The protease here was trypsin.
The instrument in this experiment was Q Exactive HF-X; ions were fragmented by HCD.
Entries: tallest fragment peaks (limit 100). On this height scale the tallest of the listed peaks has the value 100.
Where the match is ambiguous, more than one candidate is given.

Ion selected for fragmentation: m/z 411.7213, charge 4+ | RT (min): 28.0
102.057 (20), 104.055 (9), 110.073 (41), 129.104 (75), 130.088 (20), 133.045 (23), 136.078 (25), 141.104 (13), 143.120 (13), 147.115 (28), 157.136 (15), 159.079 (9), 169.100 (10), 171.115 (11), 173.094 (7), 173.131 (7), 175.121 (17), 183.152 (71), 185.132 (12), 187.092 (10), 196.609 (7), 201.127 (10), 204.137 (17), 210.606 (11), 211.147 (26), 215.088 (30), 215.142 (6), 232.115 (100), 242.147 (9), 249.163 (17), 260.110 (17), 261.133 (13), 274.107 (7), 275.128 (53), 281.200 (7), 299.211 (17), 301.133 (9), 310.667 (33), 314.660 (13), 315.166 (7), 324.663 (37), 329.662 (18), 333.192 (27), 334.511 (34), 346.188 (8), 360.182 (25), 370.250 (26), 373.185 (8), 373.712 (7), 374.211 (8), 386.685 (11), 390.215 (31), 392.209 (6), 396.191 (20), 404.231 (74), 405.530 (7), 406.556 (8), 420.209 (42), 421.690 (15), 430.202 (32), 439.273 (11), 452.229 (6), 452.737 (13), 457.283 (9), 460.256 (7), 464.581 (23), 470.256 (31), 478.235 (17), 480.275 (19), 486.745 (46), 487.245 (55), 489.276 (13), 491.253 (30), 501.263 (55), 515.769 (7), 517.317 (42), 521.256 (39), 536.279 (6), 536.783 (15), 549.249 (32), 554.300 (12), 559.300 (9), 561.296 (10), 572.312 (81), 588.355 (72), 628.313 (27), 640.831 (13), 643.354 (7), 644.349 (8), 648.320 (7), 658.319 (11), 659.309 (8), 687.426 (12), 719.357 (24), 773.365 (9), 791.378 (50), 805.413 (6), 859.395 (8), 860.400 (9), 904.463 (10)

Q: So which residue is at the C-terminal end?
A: Lysine [K].

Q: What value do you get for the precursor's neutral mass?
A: That works out to 1642.856 Da: (m/z − 1.00728) × 4.

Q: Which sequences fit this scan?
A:
1) KAVASDAPIYHASGEK: confident

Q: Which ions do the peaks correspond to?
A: {"102.057": "imm(E)", "110.073": "imm(H)", "129.104": "y1-H2O", "130.088": "y1-NH3", "136.078": "imm(Y)", "141.104": "b3-H2O^2", "147.115": "y1", "274.107": "int(ASD)", "281.200": "b3-H2O", "299.211": "b3", "314.660": "y6^2", "334.511": "y9^3", "370.250": "b4", "374.211": "int(PIY)", "396.191": "y7^2", "439.273": "b5-H2O", "452.737": "y8^2", "457.283": "b5", "491.253": "y5", "501.263": "y9^2", "536.783": "y10^2", "554.300": "b6-H2O", "572.312": "b6", "628.313": "y6", "643.354": "b7", "773.365": "y7-H2O", "791.378": "y7", "904.463": "y8"}
Likely co-fragmented peptide: C[+57.0215]VLSNHMSQR [z=3] - y1 175.121, b2 260.110, y3 390.215, y4 521.256, y5 658.319, y7 859.395